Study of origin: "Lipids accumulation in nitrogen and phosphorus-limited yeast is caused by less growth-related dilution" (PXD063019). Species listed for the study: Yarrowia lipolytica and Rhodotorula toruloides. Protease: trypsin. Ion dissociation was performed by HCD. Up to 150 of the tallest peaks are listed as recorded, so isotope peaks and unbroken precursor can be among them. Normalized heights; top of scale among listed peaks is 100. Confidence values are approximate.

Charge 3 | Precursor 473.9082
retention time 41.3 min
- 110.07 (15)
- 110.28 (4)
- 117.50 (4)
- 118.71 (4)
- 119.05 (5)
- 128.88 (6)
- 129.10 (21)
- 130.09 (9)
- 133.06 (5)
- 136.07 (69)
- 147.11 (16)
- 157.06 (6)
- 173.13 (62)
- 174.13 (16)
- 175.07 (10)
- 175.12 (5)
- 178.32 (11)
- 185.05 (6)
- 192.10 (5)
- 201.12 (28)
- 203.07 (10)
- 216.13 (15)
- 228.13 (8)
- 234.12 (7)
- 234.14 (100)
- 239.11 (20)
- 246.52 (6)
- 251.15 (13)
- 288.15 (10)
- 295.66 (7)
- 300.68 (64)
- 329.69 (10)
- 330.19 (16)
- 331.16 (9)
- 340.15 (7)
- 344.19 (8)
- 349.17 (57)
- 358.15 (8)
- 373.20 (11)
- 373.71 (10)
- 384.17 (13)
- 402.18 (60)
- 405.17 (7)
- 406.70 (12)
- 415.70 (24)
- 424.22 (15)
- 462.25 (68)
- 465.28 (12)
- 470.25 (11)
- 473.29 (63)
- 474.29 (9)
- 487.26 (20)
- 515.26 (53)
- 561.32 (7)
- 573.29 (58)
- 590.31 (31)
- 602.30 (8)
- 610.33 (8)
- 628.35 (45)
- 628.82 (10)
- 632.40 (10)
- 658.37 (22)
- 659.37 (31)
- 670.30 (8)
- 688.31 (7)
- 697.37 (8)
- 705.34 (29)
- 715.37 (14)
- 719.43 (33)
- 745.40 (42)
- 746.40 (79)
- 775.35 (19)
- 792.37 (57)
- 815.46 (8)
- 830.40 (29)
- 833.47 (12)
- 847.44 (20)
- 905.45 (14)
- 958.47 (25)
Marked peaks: 147.11 = y1 +K; 234.14 = y2 +S; 349.17 = y3 +D; 462.25 = y4 +L; 590.31 = y5 +Q; 295.66 = y5 2+; 705.34 = y6 +N[+0.9840]; 792.37 = y7 +S; 905.45 = y8 +L; 628.82 = y11 2+ +THL; 402.18 = b3 +YTH; 515.26 = b4 +L; 628.35 = b5 +L; 715.37 = b6 +S; 830.40 = b7 +N[+0.9840]; 415.70 = b7 2+; 958.47 = b8 +Q; 129.10 = y1-H2O; 130.09 = y1-NH3; 216.13 = y2-H2O; 331.16 = y3-H2O; 573.29 = y5-NH3; 688.31 = y6-NH3; 775.35 = y7-NH3; 384.17 = b3-H2O; 610.33 = b5-H2O; 697.37 = b6-H2O; 406.70 = b7-H2O 2+; 487.26 = a4; 173.13 = internal LS-CO; 175.07 = internal SN[+0.9840]-CO; 185.05 = internal SN[+0.9840]-H2O; 201.12 = internal LS; 203.07 = internal SN[+0.9840]; 239.11 = internal TH; 251.15 = internal HL; 465.28 = internal THLL; 110.07 = immonium H; 136.07 = immonium Y; 174.13 = internal LS-CO 13C
Best candidate: YTHLLSN[+0.9840]QLDSK
P(correct): 99%
Calculated monoisotopic mass: 1418.7042 Da; Share of listed intensity explained: 64%; Backbone bonds with an ion: 10 of 11; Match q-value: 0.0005; Protein match: 40S ribosomal protein s18 (FGENESH: predicted gene_2.380, A0A061AEQ7); Species: Rhodotorula toruloides; Observed mass: 1418.703 Da; Stretches of unproven order: T2-H3